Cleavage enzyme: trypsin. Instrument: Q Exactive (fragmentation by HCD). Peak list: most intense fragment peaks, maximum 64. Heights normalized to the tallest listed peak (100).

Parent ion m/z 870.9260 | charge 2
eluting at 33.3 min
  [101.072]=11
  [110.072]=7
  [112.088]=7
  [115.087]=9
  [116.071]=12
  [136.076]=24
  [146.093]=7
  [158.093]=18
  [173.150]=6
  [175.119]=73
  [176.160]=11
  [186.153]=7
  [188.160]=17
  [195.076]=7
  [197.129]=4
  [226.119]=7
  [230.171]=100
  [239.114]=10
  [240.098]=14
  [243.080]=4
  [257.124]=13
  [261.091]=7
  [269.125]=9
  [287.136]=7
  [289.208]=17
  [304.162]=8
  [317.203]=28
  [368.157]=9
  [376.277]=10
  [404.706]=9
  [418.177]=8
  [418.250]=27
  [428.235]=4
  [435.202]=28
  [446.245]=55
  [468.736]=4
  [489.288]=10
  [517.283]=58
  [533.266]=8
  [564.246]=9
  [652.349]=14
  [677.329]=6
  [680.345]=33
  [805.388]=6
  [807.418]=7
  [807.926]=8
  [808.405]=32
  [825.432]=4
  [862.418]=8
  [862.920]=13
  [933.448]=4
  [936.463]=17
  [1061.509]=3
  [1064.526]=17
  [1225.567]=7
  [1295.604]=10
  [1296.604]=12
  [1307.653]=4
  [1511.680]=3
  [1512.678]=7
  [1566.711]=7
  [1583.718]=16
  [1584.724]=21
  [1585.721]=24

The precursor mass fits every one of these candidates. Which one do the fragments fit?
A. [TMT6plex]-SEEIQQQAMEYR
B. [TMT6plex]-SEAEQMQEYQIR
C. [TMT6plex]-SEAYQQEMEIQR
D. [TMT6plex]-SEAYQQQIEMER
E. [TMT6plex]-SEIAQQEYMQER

The answer is D.

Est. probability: 0.99
Interpreted peaks:
imm. Q 101.072
imm. R-NH3 112.088
imm. Y 136.076
y1-NH3 158.093
y1 175.119
tag ion 230.171
internal EM-H2O 243.080
internal QQ 257.124
internal EM 261.091
y2-NH3 287.136
a1 289.208
y2 304.162
b1 317.203
y3-NH3 418.177
a2 418.250
b2-H2O 428.235
y3 435.202
b2 446.245
a3 489.288
b3 517.283
y4 564.246
a4 652.349
y5 677.329
b4 680.345
y6 805.388
b5 808.405
precursor-NH3²⁺ 862.418
precursor-NH3²⁺ iso1 862.920
y7 933.448
b6 936.463
y8 1061.509
b7 1064.526
y10 1295.604
y10 iso1 1296.604